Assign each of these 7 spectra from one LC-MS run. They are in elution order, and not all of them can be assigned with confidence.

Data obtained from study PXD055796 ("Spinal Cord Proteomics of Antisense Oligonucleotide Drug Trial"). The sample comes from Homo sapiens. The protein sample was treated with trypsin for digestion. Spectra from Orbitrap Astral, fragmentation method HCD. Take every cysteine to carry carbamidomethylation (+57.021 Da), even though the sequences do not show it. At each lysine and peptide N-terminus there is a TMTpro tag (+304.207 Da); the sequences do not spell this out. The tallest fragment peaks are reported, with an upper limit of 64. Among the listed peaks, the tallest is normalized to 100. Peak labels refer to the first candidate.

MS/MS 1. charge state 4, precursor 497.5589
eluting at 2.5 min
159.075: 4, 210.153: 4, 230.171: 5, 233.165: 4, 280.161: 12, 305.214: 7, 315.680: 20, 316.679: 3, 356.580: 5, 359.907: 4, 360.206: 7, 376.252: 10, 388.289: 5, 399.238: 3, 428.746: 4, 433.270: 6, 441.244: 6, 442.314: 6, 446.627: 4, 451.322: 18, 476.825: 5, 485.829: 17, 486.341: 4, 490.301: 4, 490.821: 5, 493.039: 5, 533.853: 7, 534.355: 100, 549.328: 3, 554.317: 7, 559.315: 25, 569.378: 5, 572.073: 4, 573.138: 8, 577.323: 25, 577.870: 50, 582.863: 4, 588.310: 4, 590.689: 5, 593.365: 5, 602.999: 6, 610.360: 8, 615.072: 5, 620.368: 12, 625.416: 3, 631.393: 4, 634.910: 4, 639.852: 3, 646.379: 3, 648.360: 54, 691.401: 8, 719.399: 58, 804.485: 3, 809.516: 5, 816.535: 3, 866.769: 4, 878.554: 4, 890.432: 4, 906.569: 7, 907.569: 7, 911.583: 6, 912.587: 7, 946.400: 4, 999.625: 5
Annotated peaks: 534.355: y4^2+ | 719.399: b6 | 648.360: b5 | 577.870: y5^2+ | 559.315: b4-18 | 577.323: b4 | 451.322: y1 | 485.829: y3^2+ | 620.368: a5 | 376.252: b1 | 691.401: a6 | 305.214: intact tag | 442.314: y2^2+ | 433.270: b2 | 476.825: y3-18^2+ | 490.301: b3 | 159.075: int. SA | 549.328: a4 | 625.416: y6-18^2+
Possible identities:
- AGGSAALSPSKK isolated at M+1 | 99%

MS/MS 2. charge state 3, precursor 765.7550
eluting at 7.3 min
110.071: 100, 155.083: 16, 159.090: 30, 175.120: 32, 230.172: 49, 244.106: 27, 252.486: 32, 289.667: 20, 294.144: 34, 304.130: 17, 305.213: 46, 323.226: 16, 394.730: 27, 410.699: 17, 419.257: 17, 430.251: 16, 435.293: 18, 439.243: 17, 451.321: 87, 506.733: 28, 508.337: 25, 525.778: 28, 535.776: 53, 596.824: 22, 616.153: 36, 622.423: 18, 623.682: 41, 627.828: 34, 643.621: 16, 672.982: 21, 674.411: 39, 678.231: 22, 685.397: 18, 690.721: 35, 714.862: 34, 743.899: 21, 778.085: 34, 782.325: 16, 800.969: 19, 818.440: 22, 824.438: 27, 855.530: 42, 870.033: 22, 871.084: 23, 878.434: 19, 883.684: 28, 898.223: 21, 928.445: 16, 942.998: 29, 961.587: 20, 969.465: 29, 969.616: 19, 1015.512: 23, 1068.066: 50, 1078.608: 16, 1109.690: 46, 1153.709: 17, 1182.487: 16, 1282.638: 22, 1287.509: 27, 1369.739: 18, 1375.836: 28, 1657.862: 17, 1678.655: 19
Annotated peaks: 110.071: immonium H | 451.321: y1 | 305.213: intact tag | 674.411: b4 | 627.828: b10^2+ | 508.337: y2 | 419.257: b1
Possible identities:
- NLAANAGNSHAMAFLGK | 40%

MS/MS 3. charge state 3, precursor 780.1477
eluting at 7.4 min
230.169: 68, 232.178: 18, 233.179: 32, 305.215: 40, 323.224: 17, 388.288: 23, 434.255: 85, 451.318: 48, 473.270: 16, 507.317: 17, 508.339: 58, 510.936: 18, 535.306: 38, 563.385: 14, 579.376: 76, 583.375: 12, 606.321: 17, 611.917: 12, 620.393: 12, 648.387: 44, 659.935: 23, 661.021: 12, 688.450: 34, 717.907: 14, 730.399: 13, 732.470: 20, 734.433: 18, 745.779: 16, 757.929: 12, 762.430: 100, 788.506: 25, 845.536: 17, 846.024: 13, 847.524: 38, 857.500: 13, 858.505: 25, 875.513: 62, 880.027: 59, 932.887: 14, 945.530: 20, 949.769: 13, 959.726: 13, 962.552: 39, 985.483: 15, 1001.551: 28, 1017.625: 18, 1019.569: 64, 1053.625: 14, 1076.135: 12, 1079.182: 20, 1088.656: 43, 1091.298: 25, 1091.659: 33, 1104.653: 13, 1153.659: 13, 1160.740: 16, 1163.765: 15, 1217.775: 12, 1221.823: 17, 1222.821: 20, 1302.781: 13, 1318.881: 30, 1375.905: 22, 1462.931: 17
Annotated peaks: 762.430: b4 | 434.255: b1 | 579.376: y3 | 1019.569: b7 | 875.513: b5 | 880.027: b11^2+ | 508.339: y2 | 451.318: y1 | 648.387: b3 | 305.215: intact tag | 962.552: b6 | 847.524: a5 | 535.306: b2 | 688.450: y8^2+ | 1318.881: y7 | 1001.551: b7-18 | 788.506: y10^2+ | 858.505: b5-17 | 659.935: y7^2+ | 1375.905: y8 | 1222.821: y6 M+1 | 945.530: b6-17 | 734.433: a4 | 507.317: a2 | 845.536: y11^2+ | 1462.931: y9 | 1221.823: y6 | 857.500: b5-18 | 620.393: a3
Possible identities:
- ETLNISGPPLKAGK isolated at M+1 | 99%

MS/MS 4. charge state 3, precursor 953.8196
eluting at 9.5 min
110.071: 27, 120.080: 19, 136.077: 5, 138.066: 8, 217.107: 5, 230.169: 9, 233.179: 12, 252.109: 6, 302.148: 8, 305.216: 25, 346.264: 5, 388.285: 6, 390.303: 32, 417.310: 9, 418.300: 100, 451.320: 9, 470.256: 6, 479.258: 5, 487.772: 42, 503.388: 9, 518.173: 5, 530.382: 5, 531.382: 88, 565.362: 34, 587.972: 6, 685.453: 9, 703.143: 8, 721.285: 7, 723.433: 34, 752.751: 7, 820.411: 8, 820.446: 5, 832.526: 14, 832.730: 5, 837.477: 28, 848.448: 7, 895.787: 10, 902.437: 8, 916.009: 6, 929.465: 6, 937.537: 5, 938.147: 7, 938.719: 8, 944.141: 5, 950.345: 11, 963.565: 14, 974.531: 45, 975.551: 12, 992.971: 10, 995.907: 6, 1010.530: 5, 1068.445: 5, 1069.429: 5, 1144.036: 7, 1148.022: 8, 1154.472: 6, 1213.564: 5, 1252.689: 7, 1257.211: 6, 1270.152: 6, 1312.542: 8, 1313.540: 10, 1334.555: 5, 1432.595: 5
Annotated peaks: 418.300: b1 | 531.382: b2 | 974.531: y7 | 487.772: y7^2+ | 565.362: y3 | 723.433: y5 | 390.303: a1 | 837.477: y6 | 110.071: immonium H | 305.216: intact tag | 120.080: immonium F | 963.565: b6 | 832.526: b5 | 451.320: y1 | 685.453: b4 | 503.388: a2 | 302.148: int. PGF | 252.109: int. HN | 479.258: y7-17^2+ | 820.446: y6-17
Possible identities:
- IIPGFMCQ(deam)GGDFTRHNGTGGK | 75%
- IIPGFMCQGGDFTRHN(deam)GTGGK | 15%

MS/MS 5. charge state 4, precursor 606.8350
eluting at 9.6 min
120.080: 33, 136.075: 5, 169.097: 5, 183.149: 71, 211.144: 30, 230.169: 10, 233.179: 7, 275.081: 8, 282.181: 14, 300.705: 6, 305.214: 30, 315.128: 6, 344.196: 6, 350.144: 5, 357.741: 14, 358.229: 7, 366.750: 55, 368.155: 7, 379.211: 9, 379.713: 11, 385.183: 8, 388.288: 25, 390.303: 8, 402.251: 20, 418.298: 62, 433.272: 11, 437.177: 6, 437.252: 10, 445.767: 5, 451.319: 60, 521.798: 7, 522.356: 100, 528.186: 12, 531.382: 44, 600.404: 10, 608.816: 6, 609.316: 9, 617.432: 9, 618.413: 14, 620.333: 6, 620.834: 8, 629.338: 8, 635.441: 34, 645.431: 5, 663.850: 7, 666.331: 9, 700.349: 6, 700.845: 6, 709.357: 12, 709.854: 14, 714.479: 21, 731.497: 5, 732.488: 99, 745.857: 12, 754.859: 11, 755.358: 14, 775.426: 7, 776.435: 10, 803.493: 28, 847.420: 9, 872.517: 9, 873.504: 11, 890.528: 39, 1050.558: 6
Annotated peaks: no assignments
Possible identities: no peptide assigned

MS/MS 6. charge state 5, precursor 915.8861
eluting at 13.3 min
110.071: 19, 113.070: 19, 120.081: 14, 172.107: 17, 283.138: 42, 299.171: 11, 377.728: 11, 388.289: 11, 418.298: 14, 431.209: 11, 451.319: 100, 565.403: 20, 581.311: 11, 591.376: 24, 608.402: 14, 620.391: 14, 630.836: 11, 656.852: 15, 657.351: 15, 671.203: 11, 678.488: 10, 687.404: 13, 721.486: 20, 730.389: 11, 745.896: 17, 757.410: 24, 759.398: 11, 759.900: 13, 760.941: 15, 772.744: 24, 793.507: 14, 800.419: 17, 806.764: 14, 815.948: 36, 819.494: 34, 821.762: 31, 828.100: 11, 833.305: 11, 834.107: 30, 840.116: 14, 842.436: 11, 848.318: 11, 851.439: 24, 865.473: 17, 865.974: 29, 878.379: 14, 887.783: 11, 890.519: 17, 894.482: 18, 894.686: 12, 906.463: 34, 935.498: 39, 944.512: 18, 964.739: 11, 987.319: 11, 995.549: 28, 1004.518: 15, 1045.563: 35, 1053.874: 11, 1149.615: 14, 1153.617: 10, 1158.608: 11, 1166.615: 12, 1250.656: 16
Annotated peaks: 451.319: y1 | 283.138: int. PGQ | 935.498: b15-18^2+ | 815.948: b12^2+ | 865.974: b13^2+ M+1 | 110.071: immonium H | 944.512: b15^2+ | 865.473: b13^2+ | 418.298: b1 | 120.081: immonium F | 620.391: b3 | 759.900: b11^2+ M+1 | 299.171: int. GQL | 759.398: b11^2+ | 1153.617: b8
Possible identities:
- LTTPTYGDLNHLVSATM(ox)SGVTTCLRFPGQLN(deam)ADLRK isolated at M+2 | 25%
- LTTPTYGDLNHLVSATM(ox)SGVTTCLRFPGQ(deam)LNADLRK isolated at M+2 | 15%
- LTTPTYGDLNHLVSATMSGVTTCLRFP(ox)GQLNADLRK isolated at M+3 | 10%
- LTTPTYGDLNHLVSATM(ox)SGVTTCLRFPGQLNADLRK isolated at M+3 | 5%

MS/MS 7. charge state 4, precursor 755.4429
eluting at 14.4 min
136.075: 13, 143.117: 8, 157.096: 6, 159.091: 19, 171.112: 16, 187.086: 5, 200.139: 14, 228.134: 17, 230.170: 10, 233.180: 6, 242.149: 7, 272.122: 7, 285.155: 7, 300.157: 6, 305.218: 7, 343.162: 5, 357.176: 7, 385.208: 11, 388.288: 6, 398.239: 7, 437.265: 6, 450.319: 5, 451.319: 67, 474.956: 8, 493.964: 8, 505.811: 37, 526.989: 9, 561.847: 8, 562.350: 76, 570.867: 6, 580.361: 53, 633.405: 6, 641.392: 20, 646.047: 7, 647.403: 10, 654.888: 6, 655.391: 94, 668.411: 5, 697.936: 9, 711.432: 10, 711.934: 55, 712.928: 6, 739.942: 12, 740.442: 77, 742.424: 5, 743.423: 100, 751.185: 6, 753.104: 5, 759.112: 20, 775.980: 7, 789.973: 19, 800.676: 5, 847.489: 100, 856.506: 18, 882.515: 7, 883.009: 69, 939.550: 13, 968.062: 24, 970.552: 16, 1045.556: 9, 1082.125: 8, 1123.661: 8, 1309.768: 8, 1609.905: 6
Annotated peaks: 847.489: b10^2+ | 743.423: y3 | 655.391: b6^2+ | 740.442: b8^2+ | 562.350: b5^2+ | 883.009: b11^2+ | 451.319: y1 | 711.934: b7^2+ | 580.361: y2 | 505.811: b4^2+ | 968.062: b13^2+ | 789.973: b9^2+ | 159.091: immonium W | 856.506: y4 | 228.134: int. LN | 970.552: y5 | 171.112: int. LG | 200.139: int. LN-28 | 939.550: b12^2+ | 136.075: immonium Y | 385.208: int. LGVD | 143.117: int. LG-28 | 1309.768: b6 | 398.239: int. LGLN | 272.122: int. GVD | 285.155: int. GLN | 242.149: int. ALG | 357.176: int. DALG | 157.096: int. GV | 300.157: int. DAL | 343.162: int. GVDA
Possible identities:
- KGTDLWLGVDALGLNIYEK isolated at M+1 | 99%